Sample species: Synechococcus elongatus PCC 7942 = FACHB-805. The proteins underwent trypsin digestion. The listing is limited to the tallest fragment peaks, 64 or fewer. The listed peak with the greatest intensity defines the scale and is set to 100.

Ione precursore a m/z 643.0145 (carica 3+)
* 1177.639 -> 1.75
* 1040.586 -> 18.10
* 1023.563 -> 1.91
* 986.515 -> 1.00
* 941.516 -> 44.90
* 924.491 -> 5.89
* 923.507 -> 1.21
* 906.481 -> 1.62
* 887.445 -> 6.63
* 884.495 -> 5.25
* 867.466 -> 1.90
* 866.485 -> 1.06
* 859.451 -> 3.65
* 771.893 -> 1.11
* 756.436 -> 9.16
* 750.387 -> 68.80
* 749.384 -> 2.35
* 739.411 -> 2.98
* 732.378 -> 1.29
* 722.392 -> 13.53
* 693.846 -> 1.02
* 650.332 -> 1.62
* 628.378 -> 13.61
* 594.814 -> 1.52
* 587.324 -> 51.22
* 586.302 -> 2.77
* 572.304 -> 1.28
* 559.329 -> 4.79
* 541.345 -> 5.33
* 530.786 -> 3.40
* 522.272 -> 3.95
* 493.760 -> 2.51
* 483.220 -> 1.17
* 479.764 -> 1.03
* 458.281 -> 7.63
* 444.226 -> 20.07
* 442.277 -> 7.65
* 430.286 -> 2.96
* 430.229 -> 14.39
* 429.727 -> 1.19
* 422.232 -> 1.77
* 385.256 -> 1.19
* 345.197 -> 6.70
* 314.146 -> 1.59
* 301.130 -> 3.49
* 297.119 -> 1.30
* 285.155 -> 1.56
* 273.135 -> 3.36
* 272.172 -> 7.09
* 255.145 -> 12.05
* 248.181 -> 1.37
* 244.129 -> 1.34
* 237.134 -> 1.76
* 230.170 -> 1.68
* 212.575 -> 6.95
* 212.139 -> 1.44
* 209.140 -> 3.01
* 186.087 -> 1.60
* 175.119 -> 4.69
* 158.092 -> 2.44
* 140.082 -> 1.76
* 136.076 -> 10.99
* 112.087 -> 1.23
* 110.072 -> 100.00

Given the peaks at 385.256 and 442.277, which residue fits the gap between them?
The two peaks differ by 57.021; this matches glycine (G), residue mass 57.021.

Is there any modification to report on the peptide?
Yes, the peptide is modified: a TMT 6/10/11-plex tag on the N-terminus.

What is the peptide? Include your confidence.
[TMT6plex]-DIEYHVGQQSVGLPR (99%)

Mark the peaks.
110.072 (imm. H) | 750.387 (b4) | 587.324 (b3) | 941.516 (y9) | 444.226 (b5++) | 1040.586 (y10) | 628.378 (y6) | 722.392 (a4) | 255.145 (y2-NH3) | 136.076 (imm. Y) | 756.436 (y7) | 442.277 (y4) | 458.281 (b2) | 272.172 (y2) | 345.197 (b1) | 887.445 (b5) | 924.491 (y9-NH3) | 541.345 (y5) | 884.495 (y8) | 559.329 (a3) | 175.119 (y1) | 522.272 (b7++) | 859.451 (a5) | 301.130 (YH internal) | 273.135 (YH-CO internal) | 209.140 (HV-CO internal) | 739.411 (y7-NH3) | 430.286 (a2) | 586.302 (b8++) | 493.760 (b6++) | 158.092 (y1-NH3) | 1023.563 (y10-NH3) | 867.466 (y8-NH3) | 237.134 (HV internal) | 1177.639 (y11) | 230.170 (cleaved tag) | 650.332 (b9++) | 186.087 (GQ internal) | 314.146 (GQQ internal) | 285.155 (VGQ internal) | 244.129 (SVG internal) | 732.378 (b4-H2O) | 112.087 (imm. R-NH3) | 923.507 (y9-H2O) | 385.256 (y3) | 771.893 (b12++) | 866.485 (y8-H2O) | 693.846 (b10++) | 986.515 (b6)

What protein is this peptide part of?
Phycobilisome rod linker polypeptide (Synpcc7942_1050, Q31PD9), residues 153 to 167 (other genes whose proteins hold it: 1).

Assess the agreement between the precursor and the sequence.
m/z calculated: 643.0127. Resulting error: +2.8 ppm.